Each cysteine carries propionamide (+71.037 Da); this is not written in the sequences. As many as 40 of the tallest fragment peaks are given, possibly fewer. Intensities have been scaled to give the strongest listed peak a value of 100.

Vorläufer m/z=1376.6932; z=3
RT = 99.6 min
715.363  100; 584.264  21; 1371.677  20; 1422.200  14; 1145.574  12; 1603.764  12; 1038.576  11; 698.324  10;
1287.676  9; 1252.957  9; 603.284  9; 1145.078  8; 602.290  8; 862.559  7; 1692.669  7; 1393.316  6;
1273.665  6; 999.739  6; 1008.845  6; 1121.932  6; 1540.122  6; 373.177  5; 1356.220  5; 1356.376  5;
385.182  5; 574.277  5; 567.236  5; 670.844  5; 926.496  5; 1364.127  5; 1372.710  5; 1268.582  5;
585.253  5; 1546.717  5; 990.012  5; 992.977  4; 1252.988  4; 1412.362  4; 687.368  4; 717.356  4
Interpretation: N[+0.9840]GSITQIPILTM[+15.9949]PNDDITHPIPDLTGYITEGQIYVDR
Chance of being right: 0.40
Observed mass: 4127.058 Da
Explained peaks: 373.177 (b_4); 602.290 (b_6); 715.363 (b_7); 1038.576 (b_10); 1145.078 (b_21^2); 584.264 (b_6-H2O); 585.253 (b_6-NH3); 698.324 (b_7-NH3); 687.368 (a_7); 1145.574 (b_21^2 isotope)

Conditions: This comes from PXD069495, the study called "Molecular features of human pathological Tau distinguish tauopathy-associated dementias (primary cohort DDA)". The sample was sourced from Homo sapiens. Sample details: material: cerebral cortex; clinical group: chronic traumatic encephalopathy; extract: sarkosyl-insoluble fraction. Protease used: trypsin. Run on timsTOF Pro.